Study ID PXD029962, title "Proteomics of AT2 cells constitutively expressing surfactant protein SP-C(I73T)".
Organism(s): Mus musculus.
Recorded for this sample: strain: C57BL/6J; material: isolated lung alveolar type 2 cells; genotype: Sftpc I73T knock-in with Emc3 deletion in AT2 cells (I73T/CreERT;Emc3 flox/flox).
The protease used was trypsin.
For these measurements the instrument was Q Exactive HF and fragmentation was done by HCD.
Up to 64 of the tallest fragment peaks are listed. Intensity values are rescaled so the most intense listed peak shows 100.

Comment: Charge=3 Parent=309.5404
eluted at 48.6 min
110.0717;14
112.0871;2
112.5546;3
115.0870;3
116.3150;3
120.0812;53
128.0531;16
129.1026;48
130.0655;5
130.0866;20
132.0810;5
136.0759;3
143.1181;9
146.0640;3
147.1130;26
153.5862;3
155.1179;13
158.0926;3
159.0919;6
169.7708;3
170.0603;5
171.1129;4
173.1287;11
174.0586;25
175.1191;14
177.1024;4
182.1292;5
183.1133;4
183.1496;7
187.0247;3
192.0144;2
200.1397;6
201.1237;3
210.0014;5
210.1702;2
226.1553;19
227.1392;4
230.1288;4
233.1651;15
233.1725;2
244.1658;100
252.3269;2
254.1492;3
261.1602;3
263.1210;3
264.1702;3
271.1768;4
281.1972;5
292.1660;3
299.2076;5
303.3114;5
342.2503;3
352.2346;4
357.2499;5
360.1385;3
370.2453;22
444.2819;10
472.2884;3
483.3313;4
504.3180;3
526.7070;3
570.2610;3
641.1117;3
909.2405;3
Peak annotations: 147.1130 is y1, 244.1658 is y2, 357.2499 is y3, 444.2819 is y4, 200.1397 is b2, 299.2076 is b3, 370.2453 is b4, 483.3313 is b5, 129.1026 is y1-H2O, 130.0866 is y1-NH3, 226.1553 is y2-H2O, 227.1392 is y2-NH3, 182.1292 is b2-H2O, 183.1133 is b2-NH3, 281.1972 is b3-H2O, 352.2346 is b4-H2O, 233.1651 is b5-H2O²⁺, 342.2503 is a4, 143.1181 is int. AV-CO, 171.1129 is int. AV, 173.1287 is int. IS-CO, 201.1237 is int. IS
Likeliest peptide: KAVAISLPK
Chance of being right: 0.99
PTMs: none; Calculated mass: 925.5961 Da; Explained intensity: 56%; Protein: Serpin H1 (Serpinh1, P19324); Species: Mus musculus; Measured neutral mass: 925.599 Da